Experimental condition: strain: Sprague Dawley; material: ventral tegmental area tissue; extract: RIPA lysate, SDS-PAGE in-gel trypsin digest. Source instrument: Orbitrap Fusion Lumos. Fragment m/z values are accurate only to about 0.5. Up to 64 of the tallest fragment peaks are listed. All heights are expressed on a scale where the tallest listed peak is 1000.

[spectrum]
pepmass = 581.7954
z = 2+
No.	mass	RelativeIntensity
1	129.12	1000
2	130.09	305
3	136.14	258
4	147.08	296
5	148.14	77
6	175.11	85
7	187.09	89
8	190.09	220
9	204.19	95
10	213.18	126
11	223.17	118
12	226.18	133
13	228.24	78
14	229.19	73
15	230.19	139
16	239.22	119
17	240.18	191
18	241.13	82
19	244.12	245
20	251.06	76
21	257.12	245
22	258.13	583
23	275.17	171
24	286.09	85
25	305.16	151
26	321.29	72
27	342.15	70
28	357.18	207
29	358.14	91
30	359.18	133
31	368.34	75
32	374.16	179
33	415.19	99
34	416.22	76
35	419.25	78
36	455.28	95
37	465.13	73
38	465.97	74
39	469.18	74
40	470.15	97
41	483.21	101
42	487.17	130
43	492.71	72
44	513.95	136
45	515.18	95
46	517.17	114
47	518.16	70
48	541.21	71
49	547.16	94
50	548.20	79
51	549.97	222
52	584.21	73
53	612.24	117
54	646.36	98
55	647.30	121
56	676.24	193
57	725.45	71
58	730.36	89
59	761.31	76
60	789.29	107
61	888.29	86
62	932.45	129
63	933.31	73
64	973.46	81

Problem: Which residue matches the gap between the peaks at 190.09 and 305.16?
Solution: The spacing of 115.07 matches aspartate (D), whose residue mass is 115.03.

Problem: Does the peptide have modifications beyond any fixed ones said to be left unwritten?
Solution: Yes, the peptide is modified: acetylation on the N-terminus and oxidation on M1.

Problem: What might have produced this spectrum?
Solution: (ac)-M(ox)DKNELVQK
Estimated confidence: very strong

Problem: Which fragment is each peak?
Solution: 129.12 y1-H2O, 147.08 y1, 190.09 b1, 244.12 y4++, 257.12 y2-H2O, 258.13 y2-NH3, 275.17 y2, 305.16 b2, 374.16 y3, 415.19 b3-H2O, 487.17 y4 or y8++, 547.16 b4, 676.24 b5, 730.36 y6, 761.31 a6, 789.29 b6, 888.29 b7, 973.46 y8

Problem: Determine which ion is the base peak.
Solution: For m/z 129.12, the assignment is y1-H2O: the last residue (K), charge 1+ after loss of water.

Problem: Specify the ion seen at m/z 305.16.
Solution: The peak at m/z 305.16 comes from b2, that is, the first 2 residues (MD), charge 1+.

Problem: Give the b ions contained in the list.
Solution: b1, b2, b4, b5, b6 and b7.

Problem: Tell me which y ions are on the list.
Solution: y1, y2, y3, y4, y6 and y8.